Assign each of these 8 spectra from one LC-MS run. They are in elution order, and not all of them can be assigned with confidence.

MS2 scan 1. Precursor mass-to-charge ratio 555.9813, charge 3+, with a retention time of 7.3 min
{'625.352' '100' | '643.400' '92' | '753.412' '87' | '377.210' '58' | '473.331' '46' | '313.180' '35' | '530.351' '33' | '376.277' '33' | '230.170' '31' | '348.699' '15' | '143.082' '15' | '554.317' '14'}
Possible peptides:
  (tmt)-GPP(ox)GAAGAAGAP(ox)GPK(tmt) | favoured
Assignments:
  376.277 y(1)
  473.331 y(2)
  530.351 y(3)
  643.400 y(4)
  554.317 b(4)
  625.352 b(5)
  753.412 b(7)
  143.082 int. AA
  230.170 tag ion

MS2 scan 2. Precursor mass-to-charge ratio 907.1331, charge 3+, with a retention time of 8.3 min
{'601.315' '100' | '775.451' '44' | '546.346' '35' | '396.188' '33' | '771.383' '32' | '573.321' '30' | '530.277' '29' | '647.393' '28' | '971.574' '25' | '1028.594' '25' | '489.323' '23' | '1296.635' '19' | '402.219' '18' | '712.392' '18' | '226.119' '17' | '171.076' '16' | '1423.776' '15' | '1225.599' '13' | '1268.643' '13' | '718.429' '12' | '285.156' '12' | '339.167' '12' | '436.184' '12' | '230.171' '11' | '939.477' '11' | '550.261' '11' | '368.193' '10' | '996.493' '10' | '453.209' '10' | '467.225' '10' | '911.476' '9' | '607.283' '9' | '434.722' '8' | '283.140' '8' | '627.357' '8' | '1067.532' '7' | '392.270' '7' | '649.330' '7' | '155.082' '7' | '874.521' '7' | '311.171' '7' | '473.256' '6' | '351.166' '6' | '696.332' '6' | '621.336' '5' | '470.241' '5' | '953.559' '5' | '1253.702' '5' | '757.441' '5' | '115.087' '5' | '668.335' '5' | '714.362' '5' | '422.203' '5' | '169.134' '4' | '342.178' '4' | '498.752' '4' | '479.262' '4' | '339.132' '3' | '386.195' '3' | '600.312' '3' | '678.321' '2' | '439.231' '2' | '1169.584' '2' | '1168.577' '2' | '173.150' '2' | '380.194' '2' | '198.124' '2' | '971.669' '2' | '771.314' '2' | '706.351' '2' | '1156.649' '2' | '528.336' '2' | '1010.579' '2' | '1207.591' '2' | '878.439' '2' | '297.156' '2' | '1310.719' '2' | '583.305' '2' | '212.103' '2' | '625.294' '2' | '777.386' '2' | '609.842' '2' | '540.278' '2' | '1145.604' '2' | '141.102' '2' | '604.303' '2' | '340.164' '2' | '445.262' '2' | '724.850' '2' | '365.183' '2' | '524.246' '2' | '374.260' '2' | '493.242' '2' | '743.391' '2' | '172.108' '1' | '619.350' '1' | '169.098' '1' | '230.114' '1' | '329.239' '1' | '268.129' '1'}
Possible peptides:
  (tmt)-GDAGAP(ox)GPAGATGAP(ox)GPQGPVGATGP(ox)K(tmt) | probable
Explained intensity: 82%
From protein: Chihuahua (col1a1a, Q6U1J5)
Location: 820-846
Organism: Danio rerio
Assignments:
  489.323 y(2)
  546.346 y(3)
  647.393 y(4)
  718.429 y(5)
  775.451 y(6)
  874.521 y(7)
  971.574 y(8)
  1028.594 y(9)
  1156.649 y(10)
  1253.702 y(11)
  627.357 y(11)++
  1310.719 y(12)
  1423.776 y(13)
  712.392 y(13)++
  402.219 b(2)
  473.256 b(3)
  530.277 b(4)
  601.315 b(5)
  714.362 b(6)
  771.383 b(7)
  939.477 b(9)
  996.493 b(10)
  1067.532 b(11)
  1168.577 b(12)
  1225.599 b(13)
  1296.635 b(14)
  528.336 y(3)-H2O
  757.441 y(6)-H2O
  953.559 y(8)-H2O
  1010.579 y(9)-H2O
  583.305 b(5)-H2O
  1207.591 b(13)-H2O
  445.262 a(3)
  573.321 a(5)
  743.391 a(7)
  911.476 a(9)
  1268.643 a(14)
  141.102 int. PA-CO
  155.082 int. GP
  169.098 int. PA
  171.076 int. P(ox)G
  198.124 int. PQ-CO
  212.103 int. GAT-H2O
  226.119 int. PQ
  230.114 int. GAT
  268.129 int. P(ox)GP
  283.140 int. GPQ
  297.156 int. PAGA
  311.171 int. GPVG
  339.167 int. AP(ox)GP
  340.164 int. GPQG
  380.194 int. PQGP
  396.188 int. P(ox)GPQ
  453.209 int. P(ox)GPQG
  467.225 int. P(ox)GPAGA
  479.262 int. PQGPV
  550.261 int. P(ox)GPQGP
  230.171 tag ion
  1169.584 b(12) isotope

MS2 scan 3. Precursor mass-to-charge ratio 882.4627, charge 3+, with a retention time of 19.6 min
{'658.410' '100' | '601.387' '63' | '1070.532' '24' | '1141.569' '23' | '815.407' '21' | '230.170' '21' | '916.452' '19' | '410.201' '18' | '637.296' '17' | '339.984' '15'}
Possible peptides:
  (tmt)-GETGPSGTPGAP(ox)GPP(ox)GAAGPIGPAGK(tmt) | outside chance
Assignments:
  601.387 y(4)
  658.410 y(5)
  815.407 b(7)
  916.452 b(8)
  1070.532 b(10)
  1141.569 b(11)
  410.201 int. PP(ox)GAA
  230.170 tag ion

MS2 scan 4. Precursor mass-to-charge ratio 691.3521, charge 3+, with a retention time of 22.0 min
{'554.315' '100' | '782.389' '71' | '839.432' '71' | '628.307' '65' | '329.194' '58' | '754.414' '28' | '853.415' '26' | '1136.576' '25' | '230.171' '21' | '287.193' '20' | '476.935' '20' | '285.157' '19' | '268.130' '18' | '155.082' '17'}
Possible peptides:
  (tmt)-GPP(ox)GPMGPP(ox)GLAGPP(ox)GEPGR | outside chance
Assignments:
  329.194 y(3)
  628.307 y(6)
  782.389 y(8)
  853.415 y(9)
  1136.576 y(12)
  287.193 b(1)
  554.315 b(4)
  839.432 b(7)
  155.082 int. GP
  268.130 int. PP(ox)G
  230.171 tag ion

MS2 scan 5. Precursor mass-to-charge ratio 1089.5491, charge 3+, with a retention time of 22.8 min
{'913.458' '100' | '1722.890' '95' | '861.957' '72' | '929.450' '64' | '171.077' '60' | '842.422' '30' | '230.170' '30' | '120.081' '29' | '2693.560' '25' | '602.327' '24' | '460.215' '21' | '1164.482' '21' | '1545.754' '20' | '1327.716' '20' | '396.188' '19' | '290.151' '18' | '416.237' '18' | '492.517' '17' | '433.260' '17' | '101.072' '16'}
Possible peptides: not identified

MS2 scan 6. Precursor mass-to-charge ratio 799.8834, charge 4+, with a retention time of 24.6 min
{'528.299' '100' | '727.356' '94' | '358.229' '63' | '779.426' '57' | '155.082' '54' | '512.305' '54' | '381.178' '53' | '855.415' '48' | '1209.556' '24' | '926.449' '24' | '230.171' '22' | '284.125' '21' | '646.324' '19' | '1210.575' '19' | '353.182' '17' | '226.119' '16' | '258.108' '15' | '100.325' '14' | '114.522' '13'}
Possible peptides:
  (tmt)-GAP(ox)GPPGPSGPQGFTGPPGEPGEAGAP(ox)GPMGPR | outside chance
  (tmt)-GAPGPP(ox)GPSGPQGFTGPPGEPGEAGAP(ox)GPMGPR | outside chance
These differ only in where the modification sits.
Assignments, assuming the first:
  727.356 y(7)
  855.415 y(9)
  926.449 y(10)
  358.229 b(2)
  528.299 b(4)
  779.426 b(7)
  155.082 int. GP
  226.119 int. PQ
  258.108 int. GEA
  284.125 int. PGE
  353.182 int. TGPP
  381.178 int. PPGE
  230.171 tag ion

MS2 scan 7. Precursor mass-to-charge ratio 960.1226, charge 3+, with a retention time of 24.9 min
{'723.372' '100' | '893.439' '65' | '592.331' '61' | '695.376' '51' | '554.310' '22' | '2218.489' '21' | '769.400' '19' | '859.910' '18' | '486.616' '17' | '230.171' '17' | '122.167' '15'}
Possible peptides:
  (tmt)-GFTGMP(ox)GPP(ox)GPP(ox)GPSGESGPAGASGPAGPR | outside chance
Assignments:
  554.310 y(6)
  769.400 y(9)
  859.910 y(20)++
  592.331 b(4)
  723.372 b(5)
  893.439 b(7)
  695.376 a(5)
  230.171 tag ion

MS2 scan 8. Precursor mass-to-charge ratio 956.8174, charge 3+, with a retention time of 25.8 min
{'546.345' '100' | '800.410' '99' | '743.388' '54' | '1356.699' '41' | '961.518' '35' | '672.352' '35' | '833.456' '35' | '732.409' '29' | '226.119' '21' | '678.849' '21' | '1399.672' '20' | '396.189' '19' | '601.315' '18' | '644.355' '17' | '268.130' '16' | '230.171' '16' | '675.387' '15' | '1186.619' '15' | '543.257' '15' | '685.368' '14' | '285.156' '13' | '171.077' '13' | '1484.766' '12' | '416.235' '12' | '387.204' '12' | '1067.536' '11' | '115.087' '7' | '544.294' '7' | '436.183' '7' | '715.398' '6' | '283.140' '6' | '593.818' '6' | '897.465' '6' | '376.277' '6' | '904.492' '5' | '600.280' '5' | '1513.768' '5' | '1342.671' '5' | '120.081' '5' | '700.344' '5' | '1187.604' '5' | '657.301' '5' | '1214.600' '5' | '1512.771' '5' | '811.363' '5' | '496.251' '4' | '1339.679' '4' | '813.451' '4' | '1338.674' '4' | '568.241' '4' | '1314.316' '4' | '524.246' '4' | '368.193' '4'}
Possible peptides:
  (tmt)-GEQGAAGPP(ox)GFQGLP(ox)GPQGATGEP(ox)GK(tmt) | favoured
Assignments:
  376.277 y(1)
  546.345 y(3)
  675.387 y(4)
  732.409 y(5)
  833.456 y(6)
  904.492 y(7)
  961.518 y(8)
  1186.619 y(10)
  593.818 y(10)++
  1356.699 y(12)
  678.849 y(12)++
  416.235 b(2)
  544.294 b(3)
  601.315 b(4)
  672.352 b(5)
  743.388 b(6)
  800.410 b(7)
  897.465 b(8)
  1067.536 b(10)
  1214.600 b(11)
  1342.671 b(12)
  1399.672 b(13)
  1512.771 b(14)
  1339.679 y(12)-NH3
  644.355 a(5)
  715.398 a(6)
  1484.766 a(14)
  171.077 int. P(ox)G
  226.119 int. PQ
  268.130 int. GPP(ox)
  283.140 int. GPQ
  396.189 int. P(ox)GPQ
  524.246 int. P(ox)GPQGA
  543.257 int. PP(ox)GFQ
  600.280 int. PP(ox)GFQG
  120.081 imm(F)
  230.171 tag ion
  1513.768 b(14) isotope

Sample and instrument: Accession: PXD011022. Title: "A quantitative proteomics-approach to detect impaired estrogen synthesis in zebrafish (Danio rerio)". Species of origin: Danio rerio. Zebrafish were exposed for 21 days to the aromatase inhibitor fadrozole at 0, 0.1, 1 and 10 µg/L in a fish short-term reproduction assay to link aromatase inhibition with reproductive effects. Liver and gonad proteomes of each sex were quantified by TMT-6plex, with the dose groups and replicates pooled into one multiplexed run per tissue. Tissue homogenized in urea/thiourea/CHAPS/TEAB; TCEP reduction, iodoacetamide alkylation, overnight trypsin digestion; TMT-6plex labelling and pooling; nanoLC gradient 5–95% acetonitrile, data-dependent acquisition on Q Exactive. For digestion, trypsin was used. Data acquired on Q Exactive.